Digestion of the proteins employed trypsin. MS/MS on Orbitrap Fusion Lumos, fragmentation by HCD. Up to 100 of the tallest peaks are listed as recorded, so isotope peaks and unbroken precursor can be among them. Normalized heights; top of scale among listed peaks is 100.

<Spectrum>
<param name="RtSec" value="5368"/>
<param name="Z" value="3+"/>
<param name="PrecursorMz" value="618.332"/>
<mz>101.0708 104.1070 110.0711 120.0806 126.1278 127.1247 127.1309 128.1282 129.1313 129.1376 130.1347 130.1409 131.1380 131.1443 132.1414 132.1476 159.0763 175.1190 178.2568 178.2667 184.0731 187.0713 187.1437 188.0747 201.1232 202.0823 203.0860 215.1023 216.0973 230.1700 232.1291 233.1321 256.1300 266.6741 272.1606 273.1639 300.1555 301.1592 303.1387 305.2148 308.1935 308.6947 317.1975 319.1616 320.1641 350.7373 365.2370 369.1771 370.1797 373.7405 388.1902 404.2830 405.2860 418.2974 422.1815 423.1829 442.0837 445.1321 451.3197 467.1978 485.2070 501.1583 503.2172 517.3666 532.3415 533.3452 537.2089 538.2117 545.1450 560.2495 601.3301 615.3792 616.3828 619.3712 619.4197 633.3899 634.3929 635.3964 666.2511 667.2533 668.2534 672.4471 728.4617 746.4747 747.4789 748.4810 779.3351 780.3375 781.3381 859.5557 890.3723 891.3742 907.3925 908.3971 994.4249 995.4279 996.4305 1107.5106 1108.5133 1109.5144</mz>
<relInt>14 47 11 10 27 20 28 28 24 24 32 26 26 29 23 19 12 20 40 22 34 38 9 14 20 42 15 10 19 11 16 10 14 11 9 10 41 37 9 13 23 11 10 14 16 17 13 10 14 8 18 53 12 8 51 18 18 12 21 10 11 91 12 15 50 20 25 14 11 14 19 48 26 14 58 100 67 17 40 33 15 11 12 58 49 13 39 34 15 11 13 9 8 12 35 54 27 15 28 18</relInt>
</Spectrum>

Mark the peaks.
y1 (175.1190), y3 (422.1815), y4 (537.2089), y5 (666.2511), y6 (779.3351), y7 (907.3925), y8 (994.4249), y9 (1107.5106), b1 (404.2830), b2 (532.3415), b3 (633.3899), b4 (746.4747), b5 (859.5557), y7-17 (890.3723), b3-18 (615.3792), b4-18 (728.4617), immonium Q (101.0708), whole tag (305.2148), reporter (126.1278), reporter (127.1247), reporter (127.1309), reporter (128.1282), reporter (129.1313), reporter (129.1376), reporter (130.1347), reporter (130.1409), reporter (131.1380), reporter (131.1443), reporter (132.1414), reporter (132.1476), b1 M+1 (405.2860), y3 M+1 (423.1829), b2 M+1 (533.3452), y4 M+1 (538.2117), b3-18 M+1 (616.3828), b3 M+1 (634.3929), b3 M+2 (635.3964), y5 M+1 (667.2533), y5 M+2 (668.2534), b4 M+1 (747.4789), b4 M+2 (748.4810), y6 M+1 (780.3375), y6 M+2 (781.3381), y7-17 M+1 (891.3742)

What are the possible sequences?
(tmtpro)-VQTIISQLEDSC(cam)R, 0.99

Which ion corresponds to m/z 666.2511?
That's y5 at m/z 666.2511, in other words the last 5 residues (EDSCR), charge 1+.

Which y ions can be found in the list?
y1, y3, y4, y5, y6, y7, y8 and y9.

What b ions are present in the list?
b1, b2, b3, b4 and b5.

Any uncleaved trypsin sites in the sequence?
The peptide contains none.